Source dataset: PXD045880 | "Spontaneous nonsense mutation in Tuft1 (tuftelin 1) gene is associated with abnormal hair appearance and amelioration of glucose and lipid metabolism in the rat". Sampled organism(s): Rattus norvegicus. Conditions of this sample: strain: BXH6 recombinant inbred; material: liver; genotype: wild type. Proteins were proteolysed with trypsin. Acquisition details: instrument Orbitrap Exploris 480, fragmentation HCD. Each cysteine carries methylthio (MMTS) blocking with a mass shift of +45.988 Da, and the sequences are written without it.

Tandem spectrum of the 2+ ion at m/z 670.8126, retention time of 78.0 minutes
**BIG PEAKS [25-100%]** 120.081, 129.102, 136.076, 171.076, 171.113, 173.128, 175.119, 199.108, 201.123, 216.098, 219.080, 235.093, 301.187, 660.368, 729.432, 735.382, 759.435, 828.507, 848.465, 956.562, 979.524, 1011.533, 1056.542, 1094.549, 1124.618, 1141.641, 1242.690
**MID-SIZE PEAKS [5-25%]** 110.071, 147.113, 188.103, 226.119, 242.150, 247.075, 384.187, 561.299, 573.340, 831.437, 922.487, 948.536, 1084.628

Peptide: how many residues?
Residue count: 12.

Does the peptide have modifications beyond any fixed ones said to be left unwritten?
Negative.

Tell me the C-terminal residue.
Arginine, R.

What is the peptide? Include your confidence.
DMDGYVSGLEVR
P(correct): 99%
Could also be: n/a

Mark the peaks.
y1 at 175.119; y5 at 573.340; y6 at 660.368; y7 at 759.435; y9 at 979.524; y10 at 1094.549; b2 at 247.075; a2 at 219.080; immonium Y at 136.076